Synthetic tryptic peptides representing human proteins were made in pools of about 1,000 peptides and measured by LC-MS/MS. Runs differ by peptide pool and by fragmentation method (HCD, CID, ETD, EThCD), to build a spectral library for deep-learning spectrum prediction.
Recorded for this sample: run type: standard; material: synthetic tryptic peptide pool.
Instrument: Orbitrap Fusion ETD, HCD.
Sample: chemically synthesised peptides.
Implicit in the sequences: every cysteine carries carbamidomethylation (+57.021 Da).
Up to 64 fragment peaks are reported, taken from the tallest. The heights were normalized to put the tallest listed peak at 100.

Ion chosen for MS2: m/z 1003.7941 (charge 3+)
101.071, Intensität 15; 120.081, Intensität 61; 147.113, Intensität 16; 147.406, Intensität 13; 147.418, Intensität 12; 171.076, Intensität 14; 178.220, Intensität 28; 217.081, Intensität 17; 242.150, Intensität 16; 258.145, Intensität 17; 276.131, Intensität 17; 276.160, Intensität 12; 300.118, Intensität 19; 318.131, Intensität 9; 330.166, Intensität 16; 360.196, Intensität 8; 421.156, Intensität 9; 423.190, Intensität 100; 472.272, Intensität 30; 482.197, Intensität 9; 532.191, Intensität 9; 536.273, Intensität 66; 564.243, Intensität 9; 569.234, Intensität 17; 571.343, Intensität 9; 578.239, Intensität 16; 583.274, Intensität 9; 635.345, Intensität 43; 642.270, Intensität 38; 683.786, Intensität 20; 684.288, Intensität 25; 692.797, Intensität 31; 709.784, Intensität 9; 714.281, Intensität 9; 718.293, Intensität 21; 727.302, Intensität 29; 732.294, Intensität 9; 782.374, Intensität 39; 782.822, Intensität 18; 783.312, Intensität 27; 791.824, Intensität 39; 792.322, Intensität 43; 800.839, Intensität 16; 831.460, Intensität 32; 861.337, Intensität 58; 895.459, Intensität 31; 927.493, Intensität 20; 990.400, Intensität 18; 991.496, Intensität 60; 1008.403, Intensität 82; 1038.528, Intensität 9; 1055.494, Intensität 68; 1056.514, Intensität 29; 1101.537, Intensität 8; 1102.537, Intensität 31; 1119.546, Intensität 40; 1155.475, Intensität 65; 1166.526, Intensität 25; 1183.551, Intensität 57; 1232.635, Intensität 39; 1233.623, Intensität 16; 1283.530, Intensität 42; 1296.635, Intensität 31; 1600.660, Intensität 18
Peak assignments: imm(Q) 101.07, imm(F) 120.08, y1+ 147.11, b2+ 217.08, int LQ 242.15, y2-H2O+ 258.15, int FQ 276.13, y2+ 276.16, int TSE-H2O 300.12, int TSE 318.13, int SEL 330.17, int LM(ox)V 360.20, int CLM(ox) 421.16, y3+ 423.19, y4-CH4SO+ 472.27, b5+ 482.20, y4+ 536.27, b6+ 569.23, y5-CH4SO+ 571.34, b10++ 578.24, y9-H2O++ 583.27, y5+ 635.35, b11++ 642.27, b12-H2O++ 683.79, b12-NH3++ 684.29, b12++ 692.80, b7-H2O+ 714.28, b13-H2O++ 727.30, b7+ 732.29, y6+ 782.37, b14-H2O++ 791.82, b14-NH3++ 792.32, b14++ 800.84, y7-CH4SO+ 831.46, b8+ 861.34, y7+ 895.46, b9-H2O+ 990.40, y8-CH4SO+ 991.50, b9+ 1008.40, y8+ 1055.49, y8+ isotope 1056.51, y9-CH4SO+ 1119.55, b10+ 1155.48, y9-NH3+ 1166.53, y9+ 1183.55, y10-CH4SO+ 1232.64, y10-CH4SO+ isotope 1233.62, b11+ 1283.53, y10+ 1296.64, b14+ 1600.66
Matches:
1. SEGAHSYEFFQTSELLQCLM(ox)VLM(ox)EK, 99%
Modifications: oxidation on M20 and oxidation on M23
Calculated monoisotopic mass: 3008.3606 Da
Intensity explained: 87%
Backbone bonds with an ion: 20 of 24
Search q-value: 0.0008